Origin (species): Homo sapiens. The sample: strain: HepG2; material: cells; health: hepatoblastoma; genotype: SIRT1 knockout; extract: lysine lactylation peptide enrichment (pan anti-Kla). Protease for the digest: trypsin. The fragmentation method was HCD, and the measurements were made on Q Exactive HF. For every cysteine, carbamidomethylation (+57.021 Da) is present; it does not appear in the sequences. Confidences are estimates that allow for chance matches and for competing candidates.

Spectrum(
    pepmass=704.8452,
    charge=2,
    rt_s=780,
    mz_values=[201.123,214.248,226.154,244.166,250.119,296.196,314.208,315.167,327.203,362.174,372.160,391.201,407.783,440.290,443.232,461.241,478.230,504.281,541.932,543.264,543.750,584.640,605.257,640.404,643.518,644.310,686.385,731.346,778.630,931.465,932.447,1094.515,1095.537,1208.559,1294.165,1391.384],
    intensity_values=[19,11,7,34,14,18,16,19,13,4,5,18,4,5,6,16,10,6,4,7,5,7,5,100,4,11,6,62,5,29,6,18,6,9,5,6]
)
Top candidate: SLNYK(+72.02)STSSGHR
How sure: leaning, 75%
Peak assignments:
- b2, 201.123
- b3, 315.167
- b4, 478.230
- y5, 543.264
- y6, 644.310
- y7, 731.346
- y8, 931.465
- y9, 1094.515
- y10, 1208.559